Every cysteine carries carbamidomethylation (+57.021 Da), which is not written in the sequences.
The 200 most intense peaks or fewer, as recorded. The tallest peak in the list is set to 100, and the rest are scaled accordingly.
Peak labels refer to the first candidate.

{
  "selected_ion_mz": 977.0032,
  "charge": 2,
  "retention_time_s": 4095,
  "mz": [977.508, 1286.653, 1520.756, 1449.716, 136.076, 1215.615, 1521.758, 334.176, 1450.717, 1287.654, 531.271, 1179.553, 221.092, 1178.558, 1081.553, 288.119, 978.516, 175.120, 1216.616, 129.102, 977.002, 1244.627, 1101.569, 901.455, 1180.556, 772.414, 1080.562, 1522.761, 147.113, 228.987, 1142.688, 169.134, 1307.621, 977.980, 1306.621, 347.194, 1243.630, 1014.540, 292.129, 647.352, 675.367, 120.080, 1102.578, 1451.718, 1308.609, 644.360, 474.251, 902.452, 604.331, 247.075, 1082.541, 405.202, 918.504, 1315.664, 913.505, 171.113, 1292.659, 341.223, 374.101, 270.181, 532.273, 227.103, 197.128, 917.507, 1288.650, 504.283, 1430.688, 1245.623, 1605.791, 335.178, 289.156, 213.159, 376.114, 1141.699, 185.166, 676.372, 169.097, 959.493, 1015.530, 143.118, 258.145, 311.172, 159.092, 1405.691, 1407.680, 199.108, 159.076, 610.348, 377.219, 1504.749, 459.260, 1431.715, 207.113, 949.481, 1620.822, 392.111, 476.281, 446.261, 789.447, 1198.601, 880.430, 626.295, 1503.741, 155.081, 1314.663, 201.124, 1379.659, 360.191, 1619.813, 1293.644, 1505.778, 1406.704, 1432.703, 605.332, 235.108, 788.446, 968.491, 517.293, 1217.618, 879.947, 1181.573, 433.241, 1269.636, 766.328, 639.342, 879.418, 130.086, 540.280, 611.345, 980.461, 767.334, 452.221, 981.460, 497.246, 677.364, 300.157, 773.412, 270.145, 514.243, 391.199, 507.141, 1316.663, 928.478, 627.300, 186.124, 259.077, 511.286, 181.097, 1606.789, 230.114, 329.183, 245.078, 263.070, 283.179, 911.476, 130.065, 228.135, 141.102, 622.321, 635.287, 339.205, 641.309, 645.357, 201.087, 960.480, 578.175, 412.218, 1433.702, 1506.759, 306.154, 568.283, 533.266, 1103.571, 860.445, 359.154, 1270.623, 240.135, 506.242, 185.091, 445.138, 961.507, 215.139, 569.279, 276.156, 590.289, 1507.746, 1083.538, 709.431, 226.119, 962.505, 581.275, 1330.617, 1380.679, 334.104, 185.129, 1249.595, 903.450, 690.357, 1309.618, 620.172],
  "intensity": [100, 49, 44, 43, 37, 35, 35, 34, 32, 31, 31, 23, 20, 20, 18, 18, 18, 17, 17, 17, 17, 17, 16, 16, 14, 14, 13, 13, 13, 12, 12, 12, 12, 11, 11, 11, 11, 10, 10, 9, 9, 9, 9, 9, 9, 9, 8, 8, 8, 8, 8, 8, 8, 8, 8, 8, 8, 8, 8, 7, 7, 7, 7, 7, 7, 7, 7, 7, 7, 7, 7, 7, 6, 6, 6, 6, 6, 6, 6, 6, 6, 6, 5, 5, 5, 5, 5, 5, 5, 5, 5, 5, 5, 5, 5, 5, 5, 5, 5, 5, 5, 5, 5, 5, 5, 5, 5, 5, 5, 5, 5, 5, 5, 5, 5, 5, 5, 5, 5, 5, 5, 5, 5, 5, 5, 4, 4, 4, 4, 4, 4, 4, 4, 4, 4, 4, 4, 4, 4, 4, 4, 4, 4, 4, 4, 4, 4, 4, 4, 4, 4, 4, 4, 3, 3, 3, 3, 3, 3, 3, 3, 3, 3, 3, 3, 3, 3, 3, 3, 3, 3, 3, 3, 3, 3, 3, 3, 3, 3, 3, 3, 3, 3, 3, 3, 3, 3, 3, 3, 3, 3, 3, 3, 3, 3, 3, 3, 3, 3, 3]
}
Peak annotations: 175.12 -> y1 +R, 474.25 -> y4 +PMA, 531.27 -> y5 +G, 644.36 -> y6 +I, 772.41 -> y7 +Q, 901.46 -> y8 +E, 1014.54 -> y9 +L, 1101.57 -> y10 +S, 1215.62 -> y11 +N, 1286.65 -> y12 +A, 1449.72 -> y13 +Y, 1520.76 -> y14 +A, 1619.81 -> y15 +V, 221.09 -> b2 +YG, 334.18 -> b3 +L, 433.24 -> b4 +V, 504.28 -> b5 +A, 514.24 -> y5-17, 1198.60 -> y11-17, 1269.64 -> y12-17, 1431.72 -> y13-18, 1503.74 -> y14-17, 1405.69 -> b13-17, 968.49 -> p-17^2+, 977.00 -> p^2+, 143.12 -> internal GL-28, 155.08 -> internal GP, 171.11 -> internal GL, 185.17 -> internal LV-28, 201.12 -> internal SL, 207.11 -> internal AY-28, 213.16 -> internal LV, 235.11 -> internal AY, 270.18 -> internal GLV, 136.08 -> imm(Y), 335.18 -> b3 isotope, 532.27 -> y5 isotope, 773.41 -> y7 isotope, 902.45 -> y8 isotope, 903.45 -> y8 2nd isotope, 1102.58 -> y10 isotope, 1216.62 -> y11 isotope, 1217.62 -> y11 2nd isotope, 1287.65 -> y12 isotope, 1288.65 -> y12 2nd isotope, 1406.70 -> b13-17 isotope, 1450.72 -> y13 isotope, 1451.72 -> y13 2nd isotope, 1504.75 -> y14-17 isotope, 1521.76 -> y14 isotope, 1522.76 -> y14 2nd isotope, 1620.82 -> y15 isotope
Top hit: YGLVAYANSLEQIGPMAR (0.99)
Calculated mass: 1951.9826 Da; Explained intensity: 42%; Bond coverage: 14 of 17; Observed mass: 1951.992 Da; Order taken from the database: Y1-G2, P15-A17

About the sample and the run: Sample details: organism: Metallosphaera javensis; material: whole cells; treatment: none (host monoculture). Enzymatic digestion was performed using trypsin. Which instrument and fragmentation? Orbitrap Exploris 480 and HCD.